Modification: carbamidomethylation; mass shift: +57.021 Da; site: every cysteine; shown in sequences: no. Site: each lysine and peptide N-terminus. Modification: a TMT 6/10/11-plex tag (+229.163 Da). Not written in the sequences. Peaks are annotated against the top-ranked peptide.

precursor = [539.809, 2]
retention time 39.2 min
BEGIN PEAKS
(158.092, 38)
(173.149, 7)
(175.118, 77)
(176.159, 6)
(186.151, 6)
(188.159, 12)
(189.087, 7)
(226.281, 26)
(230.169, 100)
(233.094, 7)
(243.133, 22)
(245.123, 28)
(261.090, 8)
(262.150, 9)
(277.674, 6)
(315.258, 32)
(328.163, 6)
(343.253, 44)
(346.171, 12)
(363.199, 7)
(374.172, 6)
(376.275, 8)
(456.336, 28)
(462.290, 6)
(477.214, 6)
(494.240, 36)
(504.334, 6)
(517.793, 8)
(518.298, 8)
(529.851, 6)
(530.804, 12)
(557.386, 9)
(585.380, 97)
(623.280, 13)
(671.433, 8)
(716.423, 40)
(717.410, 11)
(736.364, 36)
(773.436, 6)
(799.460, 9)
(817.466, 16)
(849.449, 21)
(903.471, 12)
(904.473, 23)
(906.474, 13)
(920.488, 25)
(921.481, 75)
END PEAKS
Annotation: 175.118: y1 +R, 262.150: y2 +S, 363.199: y3 +T, 494.240: y4 +M, 623.280: y5 +E, 736.364: y6 +L, 343.253: b1 +L, 456.336: b2 +L, 585.380: b3 +E, 716.423: b4 +M, 817.466: b5 +T, 158.092: y1-NH3, 245.123: y2-NH3, 346.171: y3-NH3, 477.214: y4-NH3, 799.460: b5-H2O, 315.258: a1, 557.386: a3, 530.804: parent-H2O²⁺, 189.087: int(TS), 233.094: int(MT), 243.133: int(LE), 261.090: int(EM), 374.172: int(LEM), 230.169: cleaved tag
Match: LLEMTSR [almost certain, 99%]
Monoisotopic mass: 1077.6055 Da | Backbone bonds with an ion: 6 of 6 | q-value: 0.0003 | Species: Homo sapiens | Measured neutral mass: 1077.603 Da | Order not fixed by the main ion series: none

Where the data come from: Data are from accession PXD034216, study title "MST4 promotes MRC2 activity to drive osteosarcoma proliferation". The sample comes from Homo sapiens. Experimental condition: strain: SaOS-2; material: osteosarcoma cells; tmt mix: MST4 overexpression and empty vector control, three replicates each. The enzyme used for digestion was trypsin. For these measurements the instrument was Orbitrap Fusion and fragmentation was done by HCD.